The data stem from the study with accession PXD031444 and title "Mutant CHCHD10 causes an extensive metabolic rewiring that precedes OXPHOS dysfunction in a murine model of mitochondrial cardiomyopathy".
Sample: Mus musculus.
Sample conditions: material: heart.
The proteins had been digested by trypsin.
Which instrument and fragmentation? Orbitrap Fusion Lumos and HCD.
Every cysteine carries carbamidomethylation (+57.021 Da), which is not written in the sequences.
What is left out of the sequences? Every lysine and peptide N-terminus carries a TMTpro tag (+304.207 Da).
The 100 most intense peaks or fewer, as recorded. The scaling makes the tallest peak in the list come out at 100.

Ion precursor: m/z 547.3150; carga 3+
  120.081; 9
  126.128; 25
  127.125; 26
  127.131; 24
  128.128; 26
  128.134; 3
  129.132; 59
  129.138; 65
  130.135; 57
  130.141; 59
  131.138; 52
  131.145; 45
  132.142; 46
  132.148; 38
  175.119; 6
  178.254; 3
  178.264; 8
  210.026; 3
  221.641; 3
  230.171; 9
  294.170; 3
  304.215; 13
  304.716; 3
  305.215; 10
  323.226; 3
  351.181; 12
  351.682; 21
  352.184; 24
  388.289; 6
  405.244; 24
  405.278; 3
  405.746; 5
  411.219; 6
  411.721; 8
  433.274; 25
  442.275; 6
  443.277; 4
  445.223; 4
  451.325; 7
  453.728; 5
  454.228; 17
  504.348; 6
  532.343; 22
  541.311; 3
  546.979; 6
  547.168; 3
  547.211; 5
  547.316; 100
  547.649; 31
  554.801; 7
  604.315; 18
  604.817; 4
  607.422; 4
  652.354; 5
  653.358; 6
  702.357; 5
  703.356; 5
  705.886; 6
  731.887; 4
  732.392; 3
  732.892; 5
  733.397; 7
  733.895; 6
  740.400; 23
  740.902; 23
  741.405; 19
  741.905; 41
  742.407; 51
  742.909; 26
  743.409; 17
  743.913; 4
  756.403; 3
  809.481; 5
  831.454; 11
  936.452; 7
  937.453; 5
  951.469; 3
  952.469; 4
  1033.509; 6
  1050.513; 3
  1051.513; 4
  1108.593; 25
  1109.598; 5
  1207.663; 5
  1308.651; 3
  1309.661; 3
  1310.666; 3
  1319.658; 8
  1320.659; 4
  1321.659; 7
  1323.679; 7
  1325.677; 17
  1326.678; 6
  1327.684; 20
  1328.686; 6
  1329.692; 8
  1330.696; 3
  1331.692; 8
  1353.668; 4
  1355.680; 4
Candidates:
* QVPSDSDRK 95%
Monoisotopic mass: 1638.9186 Da
Matched intensity: 59%
Protein: LYR motif-containing protein 2 (Lyrm2, Q8R033)
Protein's organism: Mus musculus
Measured neutral mass: 1638.923 Da
Residues the ladder does not order: P3-D5, S6-D7
Interpreted peaks:
547.316 p 3+
129.138 reporter
129.132 reporter
130.141 reporter
130.135 reporter
131.138 reporter
132.142 reporter
131.145 reporter
132.148 reporter
547.649 p 3+ isotope
127.125 reporter
128.128 reporter
126.128 reporter
433.274 b1
1108.593 y7
127.131 reporter
405.244 y4 2+
532.343 b2
304.215 y2 2+
831.454 b5
305.215 whole tag
554.801 y7 2+
451.325 y1
1033.509 b7
504.348 a2
405.746 y4 2+ isotope
1109.598 y7 isotope
1207.663 y8
809.481 y4
607.422 y2
128.134 reporter
541.311 p-H2O 3+
304.716 y2 2+ isotope
405.278 a1